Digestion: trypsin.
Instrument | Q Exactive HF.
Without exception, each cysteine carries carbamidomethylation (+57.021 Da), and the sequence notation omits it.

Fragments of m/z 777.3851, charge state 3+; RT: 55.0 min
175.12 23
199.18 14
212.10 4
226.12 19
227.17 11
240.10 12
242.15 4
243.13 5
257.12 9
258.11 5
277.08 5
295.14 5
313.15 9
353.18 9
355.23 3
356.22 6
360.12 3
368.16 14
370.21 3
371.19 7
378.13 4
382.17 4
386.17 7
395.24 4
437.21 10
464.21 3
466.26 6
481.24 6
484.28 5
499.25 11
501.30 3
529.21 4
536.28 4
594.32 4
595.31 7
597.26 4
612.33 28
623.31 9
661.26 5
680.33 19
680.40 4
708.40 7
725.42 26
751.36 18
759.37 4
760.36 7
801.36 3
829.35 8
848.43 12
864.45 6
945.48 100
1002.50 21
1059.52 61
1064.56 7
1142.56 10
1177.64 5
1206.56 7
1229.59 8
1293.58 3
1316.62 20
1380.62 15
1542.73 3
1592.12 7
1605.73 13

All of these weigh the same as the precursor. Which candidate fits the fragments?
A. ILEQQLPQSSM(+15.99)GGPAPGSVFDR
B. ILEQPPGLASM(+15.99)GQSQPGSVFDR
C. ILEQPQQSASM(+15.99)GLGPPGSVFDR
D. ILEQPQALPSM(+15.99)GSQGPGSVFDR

Which one? A, ILEQQLPQSSM(+15.99)GGPAPGSVFDR. The b and y ions that match come to 18 for A, 8 for B, 9 for C and 8 for D.

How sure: secure, 99%
Peak identities:
y1 175.12
y3 437.21
y4 536.28
y5 623.31
y6 680.33
y8 848.43
y9 945.48
y10 1002.50
y11 1059.52
y12 1206.56
y13 1293.58
y14 1380.62
y16 1605.73
b2 227.17
b3 356.22
b4 484.28
b5 612.33
b6 725.42
y7-H2O 759.37
y7-NH3 760.36
y12-CH4SO 1142.56
y13-CH4SO 1229.59
y14-CH4SO 1316.62
b4-H2O 466.26
b5-H2O 594.32
b5-NH3 595.31
b6-NH3 708.40
a2 199.18
int GGP 212.10
int PQ 226.12
int EQ-H2O 240.10
int QL 242.15
int LE 243.13
int QQ 257.12
int EQ 258.11
int PQS-H2O 295.14
int PQS 313.15
int LEQ-H2O 353.18
int EQQ-H2O 368.16
int QQL 370.21
int LEQ 371.19
int EQQ 386.17
int LEQQ 499.25
Probable co-eluting peptide: M(+15.99)ETLSILPQTDYK (2+), giving b2 277.08, b3 378.13, y6 751.36, y7 864.45, y9 1064.56, y10 1177.64